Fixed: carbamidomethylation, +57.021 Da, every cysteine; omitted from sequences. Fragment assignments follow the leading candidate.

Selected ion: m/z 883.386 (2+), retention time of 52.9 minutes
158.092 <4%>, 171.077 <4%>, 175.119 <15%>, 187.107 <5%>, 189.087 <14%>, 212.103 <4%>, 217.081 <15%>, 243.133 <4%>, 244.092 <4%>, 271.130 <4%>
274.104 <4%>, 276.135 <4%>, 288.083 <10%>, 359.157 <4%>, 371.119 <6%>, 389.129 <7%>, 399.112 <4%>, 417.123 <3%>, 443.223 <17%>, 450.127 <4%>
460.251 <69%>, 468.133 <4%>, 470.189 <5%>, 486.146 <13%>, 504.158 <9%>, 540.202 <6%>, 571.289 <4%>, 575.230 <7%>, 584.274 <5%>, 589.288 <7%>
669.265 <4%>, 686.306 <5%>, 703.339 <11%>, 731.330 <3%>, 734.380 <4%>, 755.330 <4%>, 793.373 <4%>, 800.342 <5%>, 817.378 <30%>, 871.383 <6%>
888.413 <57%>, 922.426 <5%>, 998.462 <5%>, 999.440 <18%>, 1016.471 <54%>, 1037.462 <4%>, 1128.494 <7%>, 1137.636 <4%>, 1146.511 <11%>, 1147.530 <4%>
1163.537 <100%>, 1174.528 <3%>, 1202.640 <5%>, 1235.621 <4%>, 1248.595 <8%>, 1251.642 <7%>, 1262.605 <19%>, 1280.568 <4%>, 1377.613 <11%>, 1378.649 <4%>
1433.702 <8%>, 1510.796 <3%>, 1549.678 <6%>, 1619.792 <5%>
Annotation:
y1-NH3 158.092
y1 175.119
a2 189.087
b2 217.081
int NE 244.092
b3 274.104
int FQ 276.135
int GDD 288.083
b4-H2O 371.119
b4 389.129
int EGDD 417.123
y4-NH3 443.223
y4 460.251
b5-H2O 486.146
b5 504.158
y5-H2O 571.289
y5 589.288
y6-NH3 686.306
y6 703.339
y7-NH3 800.342
y7 817.378
y8-NH3 871.383
y8 888.413
y9-H2O 998.462
y9-NH3 999.440
y9 1016.471
y10-NH3 1146.511
y10 1163.537
y11 1262.605
y12 1377.613
y14 1549.678
Shortlist:
1) SEGDDVFQANNEPSTR [99%]
PTMs: none | Chemical formula: C71H108N22O31 | Intensity explained: 78% | Bond coverage: 12 of 15 | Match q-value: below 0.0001 | Protein match: Cytosol aminopeptidase domain-containing protein (g.35116, A0A1B6EW45) | Protein positions: 511-526 | Observed mass: 1764.757 Da | Residues the ladder does not order: S1-E2, P13-T15

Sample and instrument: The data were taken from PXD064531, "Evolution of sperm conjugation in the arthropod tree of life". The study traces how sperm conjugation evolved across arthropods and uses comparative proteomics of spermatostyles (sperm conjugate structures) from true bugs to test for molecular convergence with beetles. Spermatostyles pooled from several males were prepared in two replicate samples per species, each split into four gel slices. Experimental condition: organism: Cuerna striata; material: spermatostyles (pooled from several males); extract: SDS-PAGE gel slice, in-gel tryptic digest; fraction: gel slice 3. Peptides were produced with trypsin as the protease. Spectra from Orbitrap Fusion Lumos.